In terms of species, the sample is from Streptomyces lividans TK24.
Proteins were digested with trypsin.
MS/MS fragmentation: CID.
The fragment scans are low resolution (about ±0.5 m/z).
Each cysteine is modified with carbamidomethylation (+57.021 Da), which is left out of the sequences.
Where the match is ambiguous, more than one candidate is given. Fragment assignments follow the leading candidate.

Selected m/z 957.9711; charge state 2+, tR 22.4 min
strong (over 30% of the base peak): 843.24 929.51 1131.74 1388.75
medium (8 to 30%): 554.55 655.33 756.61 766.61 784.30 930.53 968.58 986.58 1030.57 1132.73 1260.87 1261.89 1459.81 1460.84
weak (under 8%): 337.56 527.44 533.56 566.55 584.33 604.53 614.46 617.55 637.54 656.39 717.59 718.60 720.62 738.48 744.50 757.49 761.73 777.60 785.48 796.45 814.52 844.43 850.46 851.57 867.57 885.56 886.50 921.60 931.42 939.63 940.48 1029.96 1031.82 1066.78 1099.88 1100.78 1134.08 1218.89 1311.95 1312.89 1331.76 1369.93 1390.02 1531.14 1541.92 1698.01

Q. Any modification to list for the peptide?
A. No.

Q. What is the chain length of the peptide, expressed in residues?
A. The peptide has 20 residues.

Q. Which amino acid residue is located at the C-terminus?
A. Lysine (K).

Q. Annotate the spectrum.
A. y(5) 533.56 | y(6) 604.53 | y(7) 717.59 | y(9) 929.51 | y(10) 1030.57 | y(11) 1131.74 | y(12) 1260.87 | y(13) 1331.76 | y(14) 1388.75 | y(15) 1459.81 | y(18)++ 843.24 | b(6) 527.44 | b(7) 584.33 | b(8) 655.33 | b(9) 784.30 | b(10) 885.56 | b(11) 986.58 | b(18) 1698.01 | y(8)-H2O 814.52 | b(8)-H2O 637.54 | b(10)-H2O 867.57 | b(11)-H2O 968.58 | a(9) 756.61 | b(8) isotope 656.39 | b(9) isotope 785.48 | y(9) isotope 930.53 | y(11) isotope 1132.73 | y(12) isotope 1261.89 | y(15) isotope 1460.84

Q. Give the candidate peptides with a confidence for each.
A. TEPGAAGAETTPDLATDVAK
Chance of being right: 0.99

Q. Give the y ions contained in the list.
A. y5, y6, y7, y9, y10, y11, y12, y13, y14, y15 and y18.